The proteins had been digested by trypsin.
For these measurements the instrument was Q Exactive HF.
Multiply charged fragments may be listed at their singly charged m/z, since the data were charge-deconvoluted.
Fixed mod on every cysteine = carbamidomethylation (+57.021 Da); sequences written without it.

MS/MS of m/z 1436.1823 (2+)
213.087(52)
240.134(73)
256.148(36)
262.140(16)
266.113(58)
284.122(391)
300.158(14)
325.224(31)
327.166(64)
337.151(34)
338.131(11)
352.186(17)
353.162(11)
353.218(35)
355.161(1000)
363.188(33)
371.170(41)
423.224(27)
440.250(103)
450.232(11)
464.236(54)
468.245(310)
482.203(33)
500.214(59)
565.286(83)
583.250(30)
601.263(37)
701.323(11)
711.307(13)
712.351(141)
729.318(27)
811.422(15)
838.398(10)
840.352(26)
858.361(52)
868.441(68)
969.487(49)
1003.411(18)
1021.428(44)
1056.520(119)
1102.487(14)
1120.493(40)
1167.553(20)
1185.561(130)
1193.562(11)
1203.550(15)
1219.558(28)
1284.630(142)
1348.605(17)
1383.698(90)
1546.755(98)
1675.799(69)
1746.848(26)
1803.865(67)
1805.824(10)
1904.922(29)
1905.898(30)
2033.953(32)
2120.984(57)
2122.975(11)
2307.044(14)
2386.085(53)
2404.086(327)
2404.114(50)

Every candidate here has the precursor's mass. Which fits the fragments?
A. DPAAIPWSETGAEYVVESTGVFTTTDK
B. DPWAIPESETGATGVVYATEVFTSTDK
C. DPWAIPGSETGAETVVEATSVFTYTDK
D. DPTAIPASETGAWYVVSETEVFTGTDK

A fits best.

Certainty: 99%
Annotation: 213.087 [b(2)+], 240.134 [internal PAA], 262.140 [y(2)+], 266.113 [b(3)-H2O+], 284.122 [b(3)+], 327.166 [a(4)+], 337.151 [b(4)-H2O+], 353.162 [internal PWS-H2O], 353.218 [internal PAAI], 355.161 [b(4)+], 363.188 [y(3)+], 371.170 [internal PWS], 440.250 [a(5)+], 450.232 [b(5)-H2O+], 464.236 [y(4)+], 468.245 [b(5)+], 500.214 [internal PWSE], 565.286 [y(5)+], 601.263 [internal PWSET], 712.351 [y(6)+], 811.422 [y(7)+], 868.441 [y(8)+], 969.487 [y(9)+], 1056.520 [y(10)+], 1167.553 [y(11)-H2O+], 1185.561 [y(11)+], 1193.562 [y(22)-H2O++], 1284.630 [y(12)+], 1383.698 [y(13)+], 1546.755 [y(14)+], 1675.799 [y(15)+], 1746.848 [y(16)+], 1803.865 [y(17)+], 1904.922 [y(18)+], 2033.953 [y(19)+], 2120.984 [y(20)+], 2404.114 [y(22)+]